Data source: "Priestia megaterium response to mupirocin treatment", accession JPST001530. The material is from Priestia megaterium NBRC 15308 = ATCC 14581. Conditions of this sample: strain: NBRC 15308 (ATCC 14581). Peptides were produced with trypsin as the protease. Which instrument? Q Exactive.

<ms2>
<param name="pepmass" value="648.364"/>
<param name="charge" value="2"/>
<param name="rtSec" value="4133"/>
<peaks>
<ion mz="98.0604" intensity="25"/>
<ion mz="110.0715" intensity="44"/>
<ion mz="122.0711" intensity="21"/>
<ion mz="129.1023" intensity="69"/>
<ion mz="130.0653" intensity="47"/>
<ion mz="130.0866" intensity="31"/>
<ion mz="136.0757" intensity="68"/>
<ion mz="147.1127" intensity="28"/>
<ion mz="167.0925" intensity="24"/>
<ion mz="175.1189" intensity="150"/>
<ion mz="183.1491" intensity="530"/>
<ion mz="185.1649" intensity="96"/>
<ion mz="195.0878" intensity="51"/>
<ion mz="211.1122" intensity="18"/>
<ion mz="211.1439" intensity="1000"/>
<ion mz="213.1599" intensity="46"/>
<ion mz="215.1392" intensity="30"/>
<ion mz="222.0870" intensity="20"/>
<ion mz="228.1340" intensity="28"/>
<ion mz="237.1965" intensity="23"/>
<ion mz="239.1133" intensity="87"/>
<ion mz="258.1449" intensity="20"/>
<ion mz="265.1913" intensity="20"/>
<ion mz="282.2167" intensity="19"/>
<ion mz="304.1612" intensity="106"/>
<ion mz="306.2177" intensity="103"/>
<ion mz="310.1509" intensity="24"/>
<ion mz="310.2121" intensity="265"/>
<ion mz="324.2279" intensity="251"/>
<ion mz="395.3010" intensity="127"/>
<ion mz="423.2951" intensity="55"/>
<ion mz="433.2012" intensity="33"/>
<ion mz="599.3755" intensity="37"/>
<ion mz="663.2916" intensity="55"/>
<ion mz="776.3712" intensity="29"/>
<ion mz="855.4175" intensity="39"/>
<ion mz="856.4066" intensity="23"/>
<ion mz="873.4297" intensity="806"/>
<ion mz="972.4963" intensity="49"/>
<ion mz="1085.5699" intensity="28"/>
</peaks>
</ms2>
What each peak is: {"175.12": "y1", "304.16": "y2", "433.20": "y3", "663.29": "y5", "776.37": "y6", "873.43": "y7", "972.50": "y8", "1085.57": "y9", "211.14": "b2", "324.23": "b3", "423.30": "b4", "855.42": "y7-H2O", "856.41": "y7-NH3", "306.22": "b3-H2O", "183.15": "a2", "395.30": "a4", "185.16": "int LV-CO", "213.16": "int LV", "215.14": "int LT", "310.21": "int PLV"}
Likeliest peptide: LPLVPLTEEER 0.99
Modifications: none | Formula: C58H98N14O19 | Monoisotopic mass: 1294.7133 Da | Backbone bonds with an ion: 8 of 10 | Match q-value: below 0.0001 | Source protein: 4-hydroxy-tetrahydrodipicolinate synthase (dapA, A0A0B6APH5) | Position in protein: 270-280 | Organism: Priestia megaterium | Observed mass: 1294.713 Da | Residues the ladder does not order: L1-P2, T7-E8